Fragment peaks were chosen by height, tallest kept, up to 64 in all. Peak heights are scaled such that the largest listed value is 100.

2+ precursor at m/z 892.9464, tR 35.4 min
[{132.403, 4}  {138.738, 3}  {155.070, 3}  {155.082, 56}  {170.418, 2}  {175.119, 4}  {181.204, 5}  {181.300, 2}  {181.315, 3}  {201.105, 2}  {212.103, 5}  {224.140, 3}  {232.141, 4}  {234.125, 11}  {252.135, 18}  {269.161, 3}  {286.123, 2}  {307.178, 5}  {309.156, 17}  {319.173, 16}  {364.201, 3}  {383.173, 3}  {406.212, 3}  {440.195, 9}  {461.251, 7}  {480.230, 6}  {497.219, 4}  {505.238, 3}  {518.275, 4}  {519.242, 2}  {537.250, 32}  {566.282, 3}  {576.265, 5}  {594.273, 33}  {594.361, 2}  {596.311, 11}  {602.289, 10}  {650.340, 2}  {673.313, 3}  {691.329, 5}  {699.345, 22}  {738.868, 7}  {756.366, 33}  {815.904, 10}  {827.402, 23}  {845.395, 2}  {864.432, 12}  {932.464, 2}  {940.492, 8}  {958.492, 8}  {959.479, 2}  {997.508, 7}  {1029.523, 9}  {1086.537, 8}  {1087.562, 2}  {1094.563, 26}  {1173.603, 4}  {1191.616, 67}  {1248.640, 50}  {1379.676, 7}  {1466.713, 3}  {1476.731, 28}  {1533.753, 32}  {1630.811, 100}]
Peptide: GPPGPMGPPGLAGPPGESGR [very high, 99%]
PTMs: none; Molecular formula: C77H121N23O24S; Error: +6.0 ppm; Explained intensity: 91%; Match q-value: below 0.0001
Peak annotations:
b2	155.082
y1	175.119
a3	224.140
y2	232.141
b3-H2O	234.125
b3	252.135
int(GPM)	286.123
b4	309.156
y3	319.173
int(PGPM)	383.173
b5	406.212
int(PGPMG)	440.195
int(PPGPM)	480.230
y5	505.238
b6-H2O	519.242
b6	537.250
b7-H2O	576.265
b7	594.273
y13++	596.311
y6	602.289
b8-H2O	673.313
b8	691.329
y7	699.345
y16++	738.868
y8	756.366
y18++	815.904
y9	827.402
b10	845.395
y19++	864.432
y10	940.492
b11	958.492
y11	997.508
b12	1029.523
b13	1086.537
y12	1094.563
y13-H2O	1173.603
y13	1191.616
y14	1248.640
y15	1379.676
b17	1466.713
y16	1476.731
y17	1533.753
y18	1630.811

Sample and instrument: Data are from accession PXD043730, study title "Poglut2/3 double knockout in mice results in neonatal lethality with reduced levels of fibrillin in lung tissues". The sample analysed here came from Mus musculus. The enzyme used for digestion was trypsin. Acquired on Q Exactive with HCD.